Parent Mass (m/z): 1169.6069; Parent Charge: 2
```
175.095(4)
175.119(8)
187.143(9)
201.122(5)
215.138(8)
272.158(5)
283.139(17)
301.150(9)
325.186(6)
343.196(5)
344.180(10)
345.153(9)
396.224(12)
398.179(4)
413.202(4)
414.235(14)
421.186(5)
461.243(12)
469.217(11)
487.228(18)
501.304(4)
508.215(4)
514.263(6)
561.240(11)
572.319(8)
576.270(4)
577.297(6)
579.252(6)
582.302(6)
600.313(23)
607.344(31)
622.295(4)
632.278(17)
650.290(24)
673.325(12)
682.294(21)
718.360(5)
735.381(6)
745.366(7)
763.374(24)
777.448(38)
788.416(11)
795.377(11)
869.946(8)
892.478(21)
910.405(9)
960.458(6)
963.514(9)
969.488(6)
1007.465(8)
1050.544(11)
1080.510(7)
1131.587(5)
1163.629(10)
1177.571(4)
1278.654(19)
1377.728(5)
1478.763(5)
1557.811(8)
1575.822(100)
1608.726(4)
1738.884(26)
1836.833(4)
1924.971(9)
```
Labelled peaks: y15 = 1575.82, y7 = 777.45, y5 = 607.34, y16 = 1738.88, b7 = 763.37, b6 = 600.31, y8 = 892.48, y12 = 1278.65, b5 = 414.24, b5-H2O = 396.22, y10 = 1050.54, y15²⁺ = 788.42, y11 = 1163.63, y17 = 1924.97, y9 = 963.51, internal SAW = 345.15, a6 = 572.32, y15-H2O = 1557.81, y16²⁺ = 869.95, b7-H2O = 745.37, a7 = 735.38, b4-H2O = 325.19, b6-H2O = 582.30, internal IS = 201.12, y14 = 1478.76, b4 = 343.20, y13 = 1377.73, internal AIS = 272.16, internal AWY = 421.19, internal PTVD = 413.20, internal SAWY = 508.22
Proposed sequence: AAISAWYPTVDLSAN[+0.9840]GLPSYLK, 99%
Mods: deamidation on N15
Error: +4.3 ppm
Cleavages seen: 13 of 21
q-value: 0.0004

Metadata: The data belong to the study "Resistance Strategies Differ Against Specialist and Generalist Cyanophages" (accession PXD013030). Conditions of this sample: organism: Synechococcus; treatment: cyanophage infection. Digestion enzyme: trypsin. The fragmentation method was HCD, and the measurements were made on Q Exactive.